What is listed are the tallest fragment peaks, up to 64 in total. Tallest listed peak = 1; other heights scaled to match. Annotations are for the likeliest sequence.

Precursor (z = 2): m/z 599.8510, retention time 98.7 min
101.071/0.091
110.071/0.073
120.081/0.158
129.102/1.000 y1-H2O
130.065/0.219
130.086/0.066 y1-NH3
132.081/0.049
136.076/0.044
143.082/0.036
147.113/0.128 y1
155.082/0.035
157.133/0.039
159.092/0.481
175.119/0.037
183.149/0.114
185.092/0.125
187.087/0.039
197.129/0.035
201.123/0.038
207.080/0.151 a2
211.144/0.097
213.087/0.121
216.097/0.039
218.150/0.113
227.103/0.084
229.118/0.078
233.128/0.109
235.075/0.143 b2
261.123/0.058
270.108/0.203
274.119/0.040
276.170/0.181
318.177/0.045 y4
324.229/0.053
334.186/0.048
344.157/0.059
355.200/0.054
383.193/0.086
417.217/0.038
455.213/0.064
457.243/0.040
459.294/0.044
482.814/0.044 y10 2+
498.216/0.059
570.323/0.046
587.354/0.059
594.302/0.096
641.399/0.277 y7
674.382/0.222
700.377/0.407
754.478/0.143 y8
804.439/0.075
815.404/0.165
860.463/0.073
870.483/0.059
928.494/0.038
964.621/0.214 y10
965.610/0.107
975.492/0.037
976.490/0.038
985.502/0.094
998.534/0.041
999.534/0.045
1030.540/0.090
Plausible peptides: {"M(ox)SPILPLIGGGK": "probable, 90%"}
Modified residues: oxidation on M1; Precursor error: +6.9 ppm; Share of listed intensity explained: 31%; Bond coverage: 5 of 11
Likely also present: FKPYPVHPLPEIDWSQQIAK (4+, m/z 599.07): 218.150 -> y2, 276.170 -> b2, 459.294 -> y4, 587.354 -> y5, 674.382 -> y6, 860.463 -> y7, 975.492 -> y8

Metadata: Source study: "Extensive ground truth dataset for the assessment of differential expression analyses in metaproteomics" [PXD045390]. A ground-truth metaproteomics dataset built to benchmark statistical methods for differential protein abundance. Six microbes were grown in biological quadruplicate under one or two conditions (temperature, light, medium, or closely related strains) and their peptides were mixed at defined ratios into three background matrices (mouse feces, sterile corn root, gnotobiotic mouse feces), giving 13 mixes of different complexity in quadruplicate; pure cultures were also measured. Protease for the digest: trypsin. Setup: Orbitrap Exploris 480, HCD.